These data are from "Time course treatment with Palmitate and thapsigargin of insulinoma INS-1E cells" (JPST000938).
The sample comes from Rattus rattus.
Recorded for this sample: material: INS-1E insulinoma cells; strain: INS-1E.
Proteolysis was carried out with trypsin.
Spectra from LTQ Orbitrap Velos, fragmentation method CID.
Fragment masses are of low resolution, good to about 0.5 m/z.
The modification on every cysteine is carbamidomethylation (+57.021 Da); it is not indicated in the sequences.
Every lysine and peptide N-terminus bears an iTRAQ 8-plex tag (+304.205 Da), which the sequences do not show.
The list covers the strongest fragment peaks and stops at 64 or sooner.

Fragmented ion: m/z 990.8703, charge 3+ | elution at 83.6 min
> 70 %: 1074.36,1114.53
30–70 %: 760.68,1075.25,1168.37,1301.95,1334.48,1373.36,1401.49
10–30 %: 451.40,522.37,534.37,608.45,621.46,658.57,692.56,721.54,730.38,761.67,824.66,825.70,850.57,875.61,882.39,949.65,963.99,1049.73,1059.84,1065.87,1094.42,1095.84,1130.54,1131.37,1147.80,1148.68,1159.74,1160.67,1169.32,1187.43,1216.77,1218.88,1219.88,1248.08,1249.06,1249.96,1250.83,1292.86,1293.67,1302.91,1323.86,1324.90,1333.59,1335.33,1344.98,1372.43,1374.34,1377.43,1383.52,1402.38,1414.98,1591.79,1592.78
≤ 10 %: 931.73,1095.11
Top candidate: SSEIEQAVQSLDRNGIDLLM[Oxidation]K (confidence 99%)
Modifications: oxidation on M20 | Precursor mass error: -2.1 ppm | Intensity explained: 23% | Bond coverage: 10 of 20 | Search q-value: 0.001 | Precursor neutral mass: 2969.589 Da | Residues whose order the peaks leave open: S1-E3, Q6-A7, Q9-D12, R13-N14, G15-D17
Fragment ions: 451.40 -> y1, 608.45 -> b3, 721.54 -> b4, 824.66 -> y4, 825.70 -> y4+i, 850.57 -> b5, 931.73 -> b14^2, 1049.73 -> b7, 1074.36 -> b17^2, 1130.54 -> b18^2 or b8-18, 1148.68 -> b8, 1187.43 -> b19^2, 1591.79 -> b12, 1592.78 -> b12+i